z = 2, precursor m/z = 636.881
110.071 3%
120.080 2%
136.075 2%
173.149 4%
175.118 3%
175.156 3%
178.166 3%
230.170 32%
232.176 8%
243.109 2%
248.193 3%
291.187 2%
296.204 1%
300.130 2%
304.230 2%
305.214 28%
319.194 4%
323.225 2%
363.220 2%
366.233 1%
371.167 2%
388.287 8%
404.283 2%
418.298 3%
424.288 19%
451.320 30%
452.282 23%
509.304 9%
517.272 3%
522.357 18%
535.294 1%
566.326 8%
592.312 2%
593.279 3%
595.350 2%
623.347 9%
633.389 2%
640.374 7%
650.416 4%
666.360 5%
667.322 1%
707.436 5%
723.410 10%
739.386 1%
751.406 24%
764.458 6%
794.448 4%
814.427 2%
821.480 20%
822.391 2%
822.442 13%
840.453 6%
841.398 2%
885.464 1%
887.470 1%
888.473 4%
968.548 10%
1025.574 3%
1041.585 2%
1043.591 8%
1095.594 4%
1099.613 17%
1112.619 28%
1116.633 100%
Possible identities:
1) [+304.2071]-FGGGQAK[+304.2071]: confident, 99%
Modified residues: a TMTpro tag on the N-terminus and a TMTpro tag on K7
Molecular formula: C45[13C]14H95N11[15N]4O15
Calculated monoisotopic mass: 1271.7483 Da
From protein: Methionine--tRNA ligase, cytoplasmic (Mars1, Q68FL6)
Residues: 819-825
Species: Mus musculus
Stretches of unproven order: none
Explained peaks: 451.320 -> y1, 305.214 -> tag ion, 751.406 -> b5, 452.282 -> b1, 821.480 -> y6, 424.288 -> a1, 522.357 -> y2, 822.442 -> b6, 723.410 -> a5, 509.304 -> b2, 623.347 -> b4, 566.326 -> b3, 764.458 -> y5, 707.436 -> y4, 650.416 -> y3, 794.448 -> a6, 300.130 -> int GGGQ, 633.389 -> y3-NH3, 595.350 -> a4, 120.080 -> imm(F), 243.109 -> int GGQ

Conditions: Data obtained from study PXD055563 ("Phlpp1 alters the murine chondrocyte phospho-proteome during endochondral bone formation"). Sample origin: Mus musculus. Recorded for this sample: material: chondrocytes; extract: total protein (unenriched); fraction: 02. Protein cleavage by trypsin. Instrument for these spectra: Orbitrap Fusion Lumos.